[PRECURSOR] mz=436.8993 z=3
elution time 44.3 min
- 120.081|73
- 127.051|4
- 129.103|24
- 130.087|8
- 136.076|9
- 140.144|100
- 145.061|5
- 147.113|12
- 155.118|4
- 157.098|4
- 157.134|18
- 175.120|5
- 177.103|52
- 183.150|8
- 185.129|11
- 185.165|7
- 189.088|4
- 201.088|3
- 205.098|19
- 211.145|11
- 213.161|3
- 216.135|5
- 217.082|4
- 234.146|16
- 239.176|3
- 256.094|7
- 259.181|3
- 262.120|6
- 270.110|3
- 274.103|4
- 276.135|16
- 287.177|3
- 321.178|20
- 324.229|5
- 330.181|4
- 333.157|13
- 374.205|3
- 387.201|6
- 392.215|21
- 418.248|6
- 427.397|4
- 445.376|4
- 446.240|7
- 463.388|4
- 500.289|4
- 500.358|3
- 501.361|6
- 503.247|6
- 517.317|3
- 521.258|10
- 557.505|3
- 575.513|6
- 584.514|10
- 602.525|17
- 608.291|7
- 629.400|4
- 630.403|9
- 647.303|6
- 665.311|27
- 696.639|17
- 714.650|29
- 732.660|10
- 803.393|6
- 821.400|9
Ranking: {"GFALVGVGSEASSK": "99%"}
Modifications: none
Formula: C57H93N15O20
Error: +3.0 ppm
Bond coverage: 10 of 13
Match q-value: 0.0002
Measured neutral mass: 1307.676 Da
Assignments:
| m/z | ion |
|---|---|
| 120.081 | immonium F |
| 127.051 | int(GS-H2O) |
| 129.103 | y1-H2O |
| 130.087 | y1-NH3 |
| 145.061 | int(GS) |
| 147.113 | y1 |
| 157.098 | int(VG) |
| 157.134 | int(AL-CO) |
| 177.103 | a2 |
| 185.129 | int(AL) |
| 185.165 | int(LV-CO) |
| 189.088 | int(SE-CO) |
| 201.088 | int(EA) |
| 205.098 | b2 |
| 213.161 | int(LV) |
| 216.135 | y2-H2O |
| 217.082 | int(SE) |
| 234.146 | y2 |
| 256.094 | int(GSE-H2O) |
| 274.103 | int(GSE) |
| 276.135 | b3 |
| 321.178 | y3 |
| 333.157 | y7^2 |
| 374.205 | y4-H2O |
| 392.215 | y4 |
| 503.247 | y5-H2O |
| 521.258 | y5 |
| 608.291 | y6 |
| 647.303 | y7-H2O |
| 665.311 | y7 |
| 803.393 | y9-H2O |
| 821.400 | y9 |

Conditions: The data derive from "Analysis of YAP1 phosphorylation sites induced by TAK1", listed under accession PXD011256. The sample was prepared from Homo sapiens. Sample conditions: strain: HEK293T; material: cells; genotype: Flag-YAP with HA-TAK1 overexpression; extract: anti-Flag immunoprecipitate (YAP). Digestion of the proteins employed trypsin. Instrument and fragmentation method: LTQ Orbitrap Elite, HCD.